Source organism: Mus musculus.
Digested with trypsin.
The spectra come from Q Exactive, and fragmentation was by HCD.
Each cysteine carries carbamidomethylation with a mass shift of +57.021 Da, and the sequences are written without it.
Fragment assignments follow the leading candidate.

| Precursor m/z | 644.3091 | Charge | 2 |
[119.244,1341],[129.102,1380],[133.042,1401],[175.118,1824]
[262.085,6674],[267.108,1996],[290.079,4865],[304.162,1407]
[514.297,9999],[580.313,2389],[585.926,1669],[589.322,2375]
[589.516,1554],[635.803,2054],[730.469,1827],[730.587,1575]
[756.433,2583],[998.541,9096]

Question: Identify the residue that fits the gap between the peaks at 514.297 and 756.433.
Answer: They sit 242.136 apart, and that matches lysine (K) with a diglycine remnant of ubiquitin (residue mass 242.138).

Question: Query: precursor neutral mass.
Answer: That works out to 1286.604 Da: (m/z − 1.00728) × 2.

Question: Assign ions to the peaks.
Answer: 133.042 [a1] | 175.118 [y1] | 262.085 [a2] | 290.079 [b2] | 304.162 [y2] | 514.297 [y4] | 756.433 [y5] | 998.541 [y8]

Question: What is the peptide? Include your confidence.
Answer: CEGGQK(gg)PLER
Match probability: 99%

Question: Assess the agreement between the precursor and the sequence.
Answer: By calculation the m/z is 644.3091, which means an error of -0.1 ppm.

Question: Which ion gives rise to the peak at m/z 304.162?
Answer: The ion y2 gives the peak at m/z 304.162; it corresponds to the last 2 residues (ER), charge 1+.

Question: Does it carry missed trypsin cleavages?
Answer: Missed cleavages: none.

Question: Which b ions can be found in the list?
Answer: b2.